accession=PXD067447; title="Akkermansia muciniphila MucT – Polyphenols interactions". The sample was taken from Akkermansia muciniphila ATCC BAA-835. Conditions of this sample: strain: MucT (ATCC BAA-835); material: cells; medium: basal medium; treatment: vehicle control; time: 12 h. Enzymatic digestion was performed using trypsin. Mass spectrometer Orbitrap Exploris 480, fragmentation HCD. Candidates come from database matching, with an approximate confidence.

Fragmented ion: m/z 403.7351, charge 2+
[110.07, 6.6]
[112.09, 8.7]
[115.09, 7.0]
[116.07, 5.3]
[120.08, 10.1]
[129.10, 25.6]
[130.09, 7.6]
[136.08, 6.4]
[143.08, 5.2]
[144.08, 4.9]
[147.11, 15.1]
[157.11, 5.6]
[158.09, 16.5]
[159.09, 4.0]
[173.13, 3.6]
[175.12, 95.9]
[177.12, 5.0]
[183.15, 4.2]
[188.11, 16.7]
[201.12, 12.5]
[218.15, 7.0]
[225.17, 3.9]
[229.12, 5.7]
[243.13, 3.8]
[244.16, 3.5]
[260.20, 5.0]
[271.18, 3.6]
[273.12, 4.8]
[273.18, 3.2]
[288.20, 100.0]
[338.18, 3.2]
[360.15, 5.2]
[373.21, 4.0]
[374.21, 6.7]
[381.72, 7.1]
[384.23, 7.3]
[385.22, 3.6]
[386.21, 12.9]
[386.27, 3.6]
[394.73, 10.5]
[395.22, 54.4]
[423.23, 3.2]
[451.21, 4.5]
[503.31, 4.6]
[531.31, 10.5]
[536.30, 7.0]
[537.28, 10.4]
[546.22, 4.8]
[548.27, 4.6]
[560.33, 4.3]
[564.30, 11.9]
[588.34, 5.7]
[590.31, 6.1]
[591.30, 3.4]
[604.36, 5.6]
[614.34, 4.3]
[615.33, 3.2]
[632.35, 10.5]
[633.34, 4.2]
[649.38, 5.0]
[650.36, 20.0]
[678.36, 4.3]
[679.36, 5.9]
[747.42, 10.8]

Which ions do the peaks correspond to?
* 175.12 = y1 +R
* 423.23 = y3 +FT
* 537.28 = y5 +GG
* 650.36 = y6 +I
* 384.23 = b4
* 531.31 = b5 +F
* 632.35 = b6 +T
* 157.11 = y1-H2O
* 158.09 = y1-NH3
* 633.34 = y6-NH3
* 614.34 = b6-H2O
* 503.31 = a5
* 604.36 = a6
* 394.73 = p-H2O²⁺
* 395.22 = p-NH3²⁺
* 112.09 = Imm-R-NH3
* 120.08 = Imm-F

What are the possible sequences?
- RIGGFTR | 0.95

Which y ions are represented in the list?
y1, y3, y5 and y6.

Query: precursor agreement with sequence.
Calculated m/z 403.7352 implies an error of -0.3 ppm.